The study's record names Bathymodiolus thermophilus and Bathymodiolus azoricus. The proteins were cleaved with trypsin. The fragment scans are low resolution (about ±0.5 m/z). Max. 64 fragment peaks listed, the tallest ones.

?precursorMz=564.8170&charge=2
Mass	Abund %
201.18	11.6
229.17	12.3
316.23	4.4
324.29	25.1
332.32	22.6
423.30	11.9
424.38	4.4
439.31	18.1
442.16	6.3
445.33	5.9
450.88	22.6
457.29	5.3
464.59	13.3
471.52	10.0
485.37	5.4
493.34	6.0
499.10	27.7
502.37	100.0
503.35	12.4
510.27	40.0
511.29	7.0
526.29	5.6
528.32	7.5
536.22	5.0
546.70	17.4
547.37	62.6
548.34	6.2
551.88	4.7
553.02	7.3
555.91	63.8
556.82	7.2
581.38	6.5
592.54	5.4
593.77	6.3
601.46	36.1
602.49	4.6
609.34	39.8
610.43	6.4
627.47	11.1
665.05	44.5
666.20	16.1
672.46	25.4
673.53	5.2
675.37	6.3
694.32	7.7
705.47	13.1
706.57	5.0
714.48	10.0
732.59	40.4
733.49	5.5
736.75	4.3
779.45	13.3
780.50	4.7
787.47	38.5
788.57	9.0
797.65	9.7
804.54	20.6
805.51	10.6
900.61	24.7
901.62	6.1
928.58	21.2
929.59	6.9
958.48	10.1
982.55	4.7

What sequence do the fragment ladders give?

The precursor, m/z 564.8170 with charge state 2+, has neutral mass 1127.619 Da.

y-ion series, C-terminus onward, starting at 19.018 (water plus a proton):
y? 332.32: +313.30 = a gap that this step does not resolve
y? 445.33: +113.01 = L/I
y? 502.37: +57.04 = G
y? 601.46: +99.09 = V
y? 672.46: +71.00 = A
y? 787.47: +115.01 = D
y? 900.61: +113.14 = L/I
From the last y ion to the intact peptide (MH+): 228.02 = a gap that could be D + L/I, or E + V, or M + P, or N + N

In the b series, reading runs from the N-terminus and begins at a proton (1.007):
b2 229.17: +228.16 = a gap that could be D + L/I, or E + V, or M + P, or N + N
b4 457.29: +228.12 = a gap that could be D + L/I, or E + V, or M + P, or N + N
b5 528.32: +71.03 = A
b6 627.47: +99.15 = V
b8 797.65: +170.18 = a gap that could be A + V, or G + L/I
b10 982.55: +184.90 = a gap that could be A + N, or G + K/Q
Subtract the last b ion from the whole peptide (MH+, less water): 128.07 = K/Q

That gives (228.16 Da)LDAVGL(184.90 Da)(K/Q); these steps do not settle the rest. L is written for L/I.

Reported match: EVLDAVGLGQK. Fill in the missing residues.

- EV: calculated 228.111, observed 228.16
- GQ: calculated 185.080, observed 184.90
Peptide mass: 1127.619 Da (calculated).

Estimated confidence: 99%
Fragment matches:
| m/z | ion |
|---|---|
| 332.32 | y3 |
| 445.33 | y4 |
| 502.37 | y5 |
| 601.46 | y6 |
| 672.46 | y7 |
| 787.47 | y8 |
| 900.61 | y9 |
| 450.88 | y9^2+ |
| 229.17 | b2 |
| 457.29 | b4 |
| 528.32 | b5 |
| 627.47 | b6 |
| 797.65 | b8 |
| 982.55 | b10 |
| 485.37 | y5-NH3 |
| 324.29 | b3-H2O |
| 439.31 | b4-H2O |
| 510.27 | b5-H2O |
| 609.34 | b6-H2O |
| 779.45 | b8-H2O |
| 201.18 | a2 |
| 555.91 | precursor-H2O^2+ |
| 503.35 | y5 13C |
| 511.29 | b5-H2O 13C |
| 602.49 | y6 13C |
| 610.43 | b6-H2O 13C |
| 673.53 | y7 13C |
| 780.50 | b8-H2O 13C |
| 788.57 | y8 13C |
| 901.62 | y9 13C |